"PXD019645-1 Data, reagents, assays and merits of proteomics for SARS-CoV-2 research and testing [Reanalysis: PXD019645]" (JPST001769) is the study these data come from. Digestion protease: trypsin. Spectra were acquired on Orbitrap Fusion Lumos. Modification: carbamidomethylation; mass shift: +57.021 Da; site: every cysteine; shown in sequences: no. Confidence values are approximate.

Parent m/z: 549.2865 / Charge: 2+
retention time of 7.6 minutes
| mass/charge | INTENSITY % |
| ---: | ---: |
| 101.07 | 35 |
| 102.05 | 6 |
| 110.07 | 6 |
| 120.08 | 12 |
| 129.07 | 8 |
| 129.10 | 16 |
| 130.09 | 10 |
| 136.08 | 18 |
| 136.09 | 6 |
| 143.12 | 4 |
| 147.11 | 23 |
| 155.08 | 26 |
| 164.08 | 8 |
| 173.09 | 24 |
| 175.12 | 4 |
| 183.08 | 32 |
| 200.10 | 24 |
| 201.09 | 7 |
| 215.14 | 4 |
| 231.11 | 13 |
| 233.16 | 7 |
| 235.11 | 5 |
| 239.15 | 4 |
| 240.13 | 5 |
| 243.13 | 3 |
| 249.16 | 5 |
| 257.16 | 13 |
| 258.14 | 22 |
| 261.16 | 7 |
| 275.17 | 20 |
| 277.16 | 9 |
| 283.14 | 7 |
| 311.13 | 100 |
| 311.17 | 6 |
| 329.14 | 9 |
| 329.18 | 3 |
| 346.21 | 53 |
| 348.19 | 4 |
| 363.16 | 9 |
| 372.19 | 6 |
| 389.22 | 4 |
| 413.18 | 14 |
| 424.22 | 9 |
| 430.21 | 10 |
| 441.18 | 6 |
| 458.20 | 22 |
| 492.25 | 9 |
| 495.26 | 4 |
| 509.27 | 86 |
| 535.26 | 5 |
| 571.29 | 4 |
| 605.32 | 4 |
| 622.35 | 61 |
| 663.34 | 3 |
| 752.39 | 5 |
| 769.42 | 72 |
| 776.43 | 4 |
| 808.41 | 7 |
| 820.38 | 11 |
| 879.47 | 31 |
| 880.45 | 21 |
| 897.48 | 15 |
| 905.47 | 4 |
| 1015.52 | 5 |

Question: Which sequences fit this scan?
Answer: EAQFLYAQK
Assignment confidence: 0.99
Other possibilities: none found

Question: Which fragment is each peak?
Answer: Q immonium (101.07), a1 (102.05), F immonium (120.08), y1-H2O (129.10), y1-NH3 (130.09), Y immonium (136.08), y1 (147.11), a2 (173.09), b2-H2O (183.08), internal AQ (200.10), b2 (201.09), internal FL-CO (233.16), internal YA (235.11), y2-H2O (257.16), y2-NH3 (258.14), internal FL (261.16), y2 (275.17), b3-H2O (311.13), b3 (329.14), y3-NH3 (329.18), y3 (346.21), internal LYA (348.19), internal YAQ (363.16), internal QFL (389.22), internal FLY (424.22), b4-H2O (458.20), y4-NH3 (492.25), internal FLYA (495.26), y4 (509.27), b5-H2O (571.29), y5-NH3 (605.32), y5 (622.35), y6 (769.42), y7-NH3 (880.45), y7 (897.48)

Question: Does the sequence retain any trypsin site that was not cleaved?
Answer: No, none.